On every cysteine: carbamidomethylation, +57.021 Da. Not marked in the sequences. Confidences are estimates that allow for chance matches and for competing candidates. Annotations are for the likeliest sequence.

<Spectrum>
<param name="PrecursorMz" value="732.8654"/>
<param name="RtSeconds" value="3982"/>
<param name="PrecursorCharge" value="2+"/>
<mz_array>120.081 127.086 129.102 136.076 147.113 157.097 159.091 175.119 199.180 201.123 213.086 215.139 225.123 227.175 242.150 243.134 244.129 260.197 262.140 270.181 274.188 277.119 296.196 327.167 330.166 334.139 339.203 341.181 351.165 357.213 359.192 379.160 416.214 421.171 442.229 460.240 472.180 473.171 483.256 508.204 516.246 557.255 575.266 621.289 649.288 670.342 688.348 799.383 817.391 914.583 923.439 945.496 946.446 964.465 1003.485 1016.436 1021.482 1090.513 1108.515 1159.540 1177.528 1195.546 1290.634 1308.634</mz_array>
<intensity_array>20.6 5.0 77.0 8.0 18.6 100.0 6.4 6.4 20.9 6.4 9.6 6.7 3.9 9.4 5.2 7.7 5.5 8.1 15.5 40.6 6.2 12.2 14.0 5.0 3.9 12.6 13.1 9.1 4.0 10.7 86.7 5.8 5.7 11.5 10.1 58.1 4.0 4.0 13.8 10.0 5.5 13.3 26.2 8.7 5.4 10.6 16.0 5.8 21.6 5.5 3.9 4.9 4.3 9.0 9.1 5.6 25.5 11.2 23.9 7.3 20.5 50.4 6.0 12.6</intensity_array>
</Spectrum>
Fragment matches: 147.113: y1; 262.140: y2; 359.192: y3; 460.240: y4; 575.266: y5; 688.348: y6; 817.391: y7; 964.465: y8; 1021.482: y9; 1108.515: y10; 1195.546: y11; 1308.634: y12; 157.097: b1; 270.181: b2; 357.213: b3; 244.129: y2-H2O; 341.181: y3-H2O; 442.229: y4-H2O; 557.255: y5-H2O; 670.342: y6-H2O; 799.383: y7-H2O; 946.446: y8-H2O; 1090.513: y10-H2O; 1177.528: y11-H2O; 339.203: b3-H2O; 483.256: b5-H2O; 129.102: a1; 201.123: internal LS; 213.086: internal PD; 215.139: internal EI-CO; 225.123: internal EI-H2O; 243.134: internal EI; 277.119: internal FE; 330.166: internal IDT; 334.139: internal GFE; 379.160: internal SSGF; 421.171: internal SGFE; 120.081: F immonium
Best hit: [+43.0058]-LLSSGFEIDTPDK
Match probability: 99%
Modified residues: carbamylation on the N-terminus
Calculated mass: 1463.7144 Da
Mass error: +1.3 ppm
Intensity explained: 81%
Cleavages seen: 12 of 12
From protein: Serine/threonine-protein phosphatase 6 regulatory ankyrin repeat subunit B (ANKRD44, Q8N8A2)
Organism: Homo sapiens
Observed mass: 1463.716 Da
Order not shown by the fragments: none

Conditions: Biological source: Homo sapiens. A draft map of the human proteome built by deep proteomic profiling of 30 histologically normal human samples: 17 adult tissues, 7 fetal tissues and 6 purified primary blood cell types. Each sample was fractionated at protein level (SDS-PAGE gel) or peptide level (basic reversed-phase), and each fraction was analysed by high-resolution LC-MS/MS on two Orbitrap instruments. Recorded for this sample: clinical group: histologically normal; time: adult; material: monocytes; extract: basic reversed-phase peptide fractionation; method: basic reversed-phase fractionation, LTQ Orbitrap Elite; fraction: 13. Enzyme: trypsin. The spectra were recorded with HCD fragmentation.